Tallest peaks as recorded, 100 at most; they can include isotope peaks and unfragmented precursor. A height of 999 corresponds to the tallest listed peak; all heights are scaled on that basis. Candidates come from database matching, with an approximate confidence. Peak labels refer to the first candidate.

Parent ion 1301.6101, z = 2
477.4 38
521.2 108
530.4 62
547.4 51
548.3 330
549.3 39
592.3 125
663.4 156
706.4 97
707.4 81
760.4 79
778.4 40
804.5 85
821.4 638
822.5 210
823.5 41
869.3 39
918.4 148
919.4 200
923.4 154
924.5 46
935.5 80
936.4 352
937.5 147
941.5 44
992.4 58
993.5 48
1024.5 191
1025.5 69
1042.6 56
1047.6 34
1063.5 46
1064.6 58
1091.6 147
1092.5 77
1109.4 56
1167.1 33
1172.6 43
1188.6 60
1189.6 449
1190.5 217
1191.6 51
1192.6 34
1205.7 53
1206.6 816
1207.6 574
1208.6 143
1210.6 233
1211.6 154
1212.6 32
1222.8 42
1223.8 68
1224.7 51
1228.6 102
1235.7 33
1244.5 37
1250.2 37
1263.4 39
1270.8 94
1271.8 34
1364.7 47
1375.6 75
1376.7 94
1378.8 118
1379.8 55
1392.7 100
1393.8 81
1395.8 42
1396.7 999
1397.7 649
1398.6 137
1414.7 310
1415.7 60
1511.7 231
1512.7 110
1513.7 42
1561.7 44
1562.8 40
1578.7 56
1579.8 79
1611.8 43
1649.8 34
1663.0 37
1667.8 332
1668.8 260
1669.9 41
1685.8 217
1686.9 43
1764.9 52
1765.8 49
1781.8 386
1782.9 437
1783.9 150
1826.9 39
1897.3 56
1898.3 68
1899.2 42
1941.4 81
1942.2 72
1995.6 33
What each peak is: 1396.7 y10+, 1206.6 b9+, 1397.7 y10+ 13C, 821.4 b5+, 1207.6 b9+ 13C, 1189.6 b9-NH3+, 1782.9 y14+ 13C, 1781.8 y14+, 1667.8 y13+, 548.3 y3+, 1668.8 y13+ 13C, 1210.6 y8+, 1511.7 y11+, 1190.5 b9-NH3+ 13C, 822.5 b5+ 13C, 1024.5 y7+, 663.4 y4+, 1211.6 y8+ 13C, 923.4 y6-H2O+, 918.4 b6-NH3+, 1091.6 b8+, 592.3 b3+, 1378.8 y10-H2O+, 1512.7 y11+ 13C, 521.2 b2+, 1392.7 b11+, 706.4 b4+, 804.5 b5-NH3+, 1393.8 b11+ 13C, 935.5 b6+, 760.4 y5-H2O+, 1092.5 b8+ 13C, 1375.6 b11-NH3+, 1025.5 y7+ 13C, 530.4 y3-H2O+, 1188.6 b9-H2O+, 992.4 b7+, 1578.7 b12+, 1379.8 y10-H2O+ 13C, 1764.9 y14-NH3+, 1765.8 y14-NH3+ 13C, 1364.7 a11+, 1063.5 a8+, 1561.7 b12-NH3+, 941.5 y6+, 778.4 y5+, 1562.8 b12-NH3+ 13C, 549.3 y3+ 13C, 477.4 y2+, 1649.8 y13-H2O+
Putative peptide: (+229.16)-QYANDNGVDGEWT(-18.01)YDDATK(+229.16) 70%; alternatively (+229.16)-QYANDNGVDGEWTYD(-18.01)DATK(+229.16) 20%
The doubt is over which residue is modified.

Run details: Organism(s): Homo sapiens. Experimental condition: extract: KDM4C chromatin immunoprecipitation (RIME). Digestion enzyme: trypsin. Instrument: LTQ Orbitrap Velos; fragmentation: CID. Fragment tolerance: 0.5 m/z.